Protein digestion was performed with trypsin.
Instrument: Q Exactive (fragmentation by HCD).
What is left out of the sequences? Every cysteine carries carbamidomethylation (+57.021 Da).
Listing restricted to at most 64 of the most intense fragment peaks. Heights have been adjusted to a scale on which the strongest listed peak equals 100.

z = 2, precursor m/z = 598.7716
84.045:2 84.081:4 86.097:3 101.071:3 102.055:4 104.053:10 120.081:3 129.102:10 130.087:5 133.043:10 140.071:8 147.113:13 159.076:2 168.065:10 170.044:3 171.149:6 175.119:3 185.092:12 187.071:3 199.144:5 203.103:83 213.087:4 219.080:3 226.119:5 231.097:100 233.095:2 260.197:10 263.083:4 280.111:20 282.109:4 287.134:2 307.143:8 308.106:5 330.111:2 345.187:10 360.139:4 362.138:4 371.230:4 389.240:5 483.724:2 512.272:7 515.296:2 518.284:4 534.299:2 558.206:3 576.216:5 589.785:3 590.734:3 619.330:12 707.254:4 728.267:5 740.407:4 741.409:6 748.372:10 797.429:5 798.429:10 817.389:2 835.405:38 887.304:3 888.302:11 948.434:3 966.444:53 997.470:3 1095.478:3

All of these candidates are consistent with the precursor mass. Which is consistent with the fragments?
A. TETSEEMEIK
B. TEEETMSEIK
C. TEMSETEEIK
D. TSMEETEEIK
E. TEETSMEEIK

C, TEMSETEEIK. Matched b and y ions stand at 7 for A, 8 for B, 12 for C, 7 for D and 9 for E.

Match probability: 99%
Peak labels: immonium E-H2O at 84.05, immonium K-NH3 at 84.08, immonium L/I at 86.10, immonium E at 102.06, immonium M at 104.05, y1-H2O at 129.10, y1-NH3 at 130.09, y1 at 147.11, a2 at 203.10, b2-H2O at 213.09, int(MS) at 219.08, b2 at 231.10, y2 at 260.20, int(ETE) at 360.14, b3 at 362.14, y3-H2O at 371.23, y3 at 389.24, y8 2+ at 483.72, y4 at 518.28, y5 at 619.33, y6 at 748.37, y7-H2O at 817.39, y7 at 835.41, y8-H2O at 948.43, y8 at 966.44, y9 at 1095.48